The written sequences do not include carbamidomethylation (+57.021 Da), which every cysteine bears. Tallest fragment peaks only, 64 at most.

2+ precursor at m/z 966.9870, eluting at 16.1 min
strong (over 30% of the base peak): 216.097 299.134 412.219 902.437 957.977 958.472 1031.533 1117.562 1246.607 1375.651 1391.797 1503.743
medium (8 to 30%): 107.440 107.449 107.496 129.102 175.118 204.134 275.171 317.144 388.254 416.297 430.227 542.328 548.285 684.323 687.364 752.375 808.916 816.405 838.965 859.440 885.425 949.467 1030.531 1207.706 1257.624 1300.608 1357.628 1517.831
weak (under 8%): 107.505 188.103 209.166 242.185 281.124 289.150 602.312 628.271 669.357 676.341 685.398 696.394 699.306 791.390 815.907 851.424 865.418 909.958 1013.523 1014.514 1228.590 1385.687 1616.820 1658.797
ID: NTTIKEESKPEQCLAGK (99%)
Modifications: only the fixed ones
Elemental formula: C80H137N23O30S
Calculated monoisotopic mass: 1931.9622 Da
Error: -1.4 ppm
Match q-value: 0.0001
Assignments: y1-H2O = 129.102; a2 = 188.103; y2 = 204.134; b2 = 216.097; int IK = 242.185; y3 = 275.171; a3 = 289.150; b3-H2O = 299.134; b3 = 317.144; y4 = 388.254; b4-H2O = 412.219; b4 = 430.227; y5 = 548.285; int PEQCL = 628.271; b6-H2O = 669.357; y6 = 676.341; b6 = 687.364; int PEQCLA = 699.306; y13^2+ = 752.375; y14^2+ = 808.916; b7 = 816.405; y15^2+ = 859.440; b15^2+ = 865.418; b8-H2O = 885.425; y8 = 902.437; y16^2+ = 909.958; p-H2O^2+ = 957.977; p-NH3^2+ = 958.472; b9-H2O = 1013.523; b9-NH3 = 1014.514; y9 = 1030.531; b9 = 1031.533; y10 = 1117.562; y11-H2O = 1228.590; y11 = 1246.607; b11 = 1257.624; y12-H2O = 1357.628; y12 = 1375.651; b12 = 1385.687; y13 = 1503.743; y14 = 1616.820; b14 = 1658.797

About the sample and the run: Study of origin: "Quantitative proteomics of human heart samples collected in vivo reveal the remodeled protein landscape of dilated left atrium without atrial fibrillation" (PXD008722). Taxon: Homo sapiens. Sample details: material: right atrium biopsy; clinical group: mitral valve regurgitation; fraction: 2. The proteins underwent trypsin digestion. How were the spectra acquired? On Q Exactive, using HCD.